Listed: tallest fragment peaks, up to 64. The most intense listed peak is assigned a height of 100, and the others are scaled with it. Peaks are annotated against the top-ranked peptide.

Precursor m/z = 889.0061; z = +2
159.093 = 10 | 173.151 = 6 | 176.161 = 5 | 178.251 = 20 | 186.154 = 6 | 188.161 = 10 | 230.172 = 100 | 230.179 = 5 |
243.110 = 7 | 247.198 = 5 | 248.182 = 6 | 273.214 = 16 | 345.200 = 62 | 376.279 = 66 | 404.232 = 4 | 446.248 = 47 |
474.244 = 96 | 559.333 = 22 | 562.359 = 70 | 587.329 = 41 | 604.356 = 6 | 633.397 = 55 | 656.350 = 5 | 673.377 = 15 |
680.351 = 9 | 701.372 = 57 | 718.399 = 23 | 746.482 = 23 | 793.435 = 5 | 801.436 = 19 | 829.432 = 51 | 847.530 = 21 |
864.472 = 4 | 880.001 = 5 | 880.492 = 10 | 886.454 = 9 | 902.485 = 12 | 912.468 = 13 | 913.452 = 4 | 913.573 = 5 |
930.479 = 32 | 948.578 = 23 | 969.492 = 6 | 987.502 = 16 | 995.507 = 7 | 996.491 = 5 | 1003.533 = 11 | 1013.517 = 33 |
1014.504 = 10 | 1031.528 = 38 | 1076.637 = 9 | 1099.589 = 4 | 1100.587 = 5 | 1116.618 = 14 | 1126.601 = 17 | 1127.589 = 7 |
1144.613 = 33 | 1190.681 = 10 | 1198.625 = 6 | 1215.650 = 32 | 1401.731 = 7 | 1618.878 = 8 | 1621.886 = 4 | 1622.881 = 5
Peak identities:
  376.28 y(1)
  562.36 y(2)
  633.40 y(3)
  746.48 y(4)
  847.53 y(5)
  948.58 y(6)
  1076.64 y(7)
  1190.68 y(8)
  345.20 b(1)
  474.24 b(2)
  587.33 b(3)
  701.37 b(4)
  829.43 b(5)
  930.48 b(6)
  1031.53 b(7)
  1144.61 b(8)
  1215.65 b(9)
  1401.73 b(10)
  912.47 b(6)-H2O
  913.45 b(6)-NH3
  1013.52 b(7)-H2O
  1014.50 b(7)-NH3
  1126.60 b(8)-H2O
  1127.59 b(8)-NH3
  1198.63 b(9)-NH3
  446.25 a(2)
  559.33 a(3)
  673.38 a(4)
  801.44 a(5)
  902.49 a(6)
  1003.53 a(7)
  1116.62 a(8)
  880.00 precursor-H2O²⁺
  880.49 precursor-NH3²⁺
  243.11 internal-NQ
  159.09 Imm-W
  230.17 cleaved tag
Proposed peptide: (+229.16)-DELNQTTLAWK(+229.16)
ID confidence: high
Modifications: a TMT 6/10/11-plex tag on the N-terminus and a TMT 6/10/11-plex tag on K11 | Theoretical neutral mass: 1775.9823 Da | Error: +8.6 ppm | Backbone bonds with an ion: 10 of 10 | Protein match: Uncharacterized protein (Dhaf_4042, B8FT36) | Residues: 112-122 | Residues whose order the peaks leave open: none

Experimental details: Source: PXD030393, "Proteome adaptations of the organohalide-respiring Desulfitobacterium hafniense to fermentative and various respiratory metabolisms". Source organism: Desulfitobacterium hafniense DCB-2. The sample: strain: DCB-2; material: cells; extract: OFF-Gel peptide fraction; fraction: 01. Proteins were cut into peptides with trypsin. Acquired on Orbitrap Fusion Lumos with HCD.